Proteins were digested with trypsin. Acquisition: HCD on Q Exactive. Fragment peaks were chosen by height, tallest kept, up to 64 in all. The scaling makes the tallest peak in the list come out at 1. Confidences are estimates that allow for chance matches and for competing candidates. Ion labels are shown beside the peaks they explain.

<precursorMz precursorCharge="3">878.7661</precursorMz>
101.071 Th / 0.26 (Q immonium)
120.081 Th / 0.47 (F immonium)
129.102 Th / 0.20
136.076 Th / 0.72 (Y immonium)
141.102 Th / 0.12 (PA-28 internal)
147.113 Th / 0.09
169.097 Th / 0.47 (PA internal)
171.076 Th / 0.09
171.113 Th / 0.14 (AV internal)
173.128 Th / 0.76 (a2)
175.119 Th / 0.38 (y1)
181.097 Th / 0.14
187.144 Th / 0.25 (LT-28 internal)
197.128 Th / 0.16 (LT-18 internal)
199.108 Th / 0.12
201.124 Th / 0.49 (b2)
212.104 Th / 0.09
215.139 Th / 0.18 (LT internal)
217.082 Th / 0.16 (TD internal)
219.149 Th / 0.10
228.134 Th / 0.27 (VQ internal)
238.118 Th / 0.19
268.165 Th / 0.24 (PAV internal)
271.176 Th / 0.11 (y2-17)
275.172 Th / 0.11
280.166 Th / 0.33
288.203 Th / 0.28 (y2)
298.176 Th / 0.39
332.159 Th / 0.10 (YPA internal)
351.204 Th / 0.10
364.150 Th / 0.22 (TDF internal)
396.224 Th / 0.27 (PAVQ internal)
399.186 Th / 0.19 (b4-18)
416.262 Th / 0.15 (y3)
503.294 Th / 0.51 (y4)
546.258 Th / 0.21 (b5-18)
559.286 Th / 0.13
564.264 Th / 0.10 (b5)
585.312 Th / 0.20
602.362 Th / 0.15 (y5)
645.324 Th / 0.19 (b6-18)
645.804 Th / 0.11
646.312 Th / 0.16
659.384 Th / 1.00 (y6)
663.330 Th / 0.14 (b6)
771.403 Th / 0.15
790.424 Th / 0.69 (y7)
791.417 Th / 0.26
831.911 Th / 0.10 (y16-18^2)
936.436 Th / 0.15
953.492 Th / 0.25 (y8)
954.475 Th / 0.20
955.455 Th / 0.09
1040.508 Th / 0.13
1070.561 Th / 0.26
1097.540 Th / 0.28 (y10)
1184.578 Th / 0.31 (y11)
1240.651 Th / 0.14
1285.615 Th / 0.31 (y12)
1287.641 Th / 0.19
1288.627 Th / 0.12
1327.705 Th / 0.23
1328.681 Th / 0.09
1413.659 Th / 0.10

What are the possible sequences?
#1 SLTDFVQYPAVQTSGSYMGVSQLR (confidence 0.99)

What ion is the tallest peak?
m/z 659.384 is identified as y6, representing the last 6 residues (GVSQLR), charge 1+.

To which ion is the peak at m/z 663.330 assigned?
At m/z 663.330: b6, corresponding to the first 6 residues (SLTDFV), charge 1+.